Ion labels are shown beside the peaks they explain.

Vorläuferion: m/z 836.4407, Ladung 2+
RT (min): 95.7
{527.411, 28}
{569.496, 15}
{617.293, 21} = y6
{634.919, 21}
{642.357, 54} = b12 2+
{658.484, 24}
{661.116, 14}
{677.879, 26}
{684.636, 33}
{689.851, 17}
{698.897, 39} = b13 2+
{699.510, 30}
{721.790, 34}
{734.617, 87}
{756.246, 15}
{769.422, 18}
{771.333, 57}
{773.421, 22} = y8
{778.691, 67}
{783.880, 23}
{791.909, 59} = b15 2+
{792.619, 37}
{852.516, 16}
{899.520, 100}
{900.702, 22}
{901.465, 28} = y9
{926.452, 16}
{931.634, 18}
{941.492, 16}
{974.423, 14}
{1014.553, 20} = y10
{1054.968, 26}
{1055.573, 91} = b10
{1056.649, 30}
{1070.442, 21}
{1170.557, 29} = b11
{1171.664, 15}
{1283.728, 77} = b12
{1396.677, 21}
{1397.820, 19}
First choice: DARALMLQGVDLLADA 0.99
Calculated monoisotopic mass: 1670.8662 Da; Precursor error: +0.4 ppm; Matched intensity: 33%; Bonds covered: 8 of 15; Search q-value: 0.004; Observed mass: 1670.867 Da; Stretches of unproven order: D1-M6, G9-V10, A14-D15

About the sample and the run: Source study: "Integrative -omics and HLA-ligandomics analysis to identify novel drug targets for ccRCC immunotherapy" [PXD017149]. The sample was obtained from Homo sapiens. HLA ligandomics of clear cell renal cell carcinoma tumors, paired non-tumor kidney tissue and benign tissues was used to find tumor-exclusive HLA-presented peptides. These were intersected with ccRCC-enriched pathway genes from transcriptomics to propose immunotherapy targets. Experimental condition: material: tumor tissue; clinical group: clear cell renal cell carcinoma; extract: HLA class II peptides (Tü39 and L243 immunoprecipitation). The analysis was done without digesting the sample with a protease. Fragmentation: CID; instrument: LTQ Orbitrap.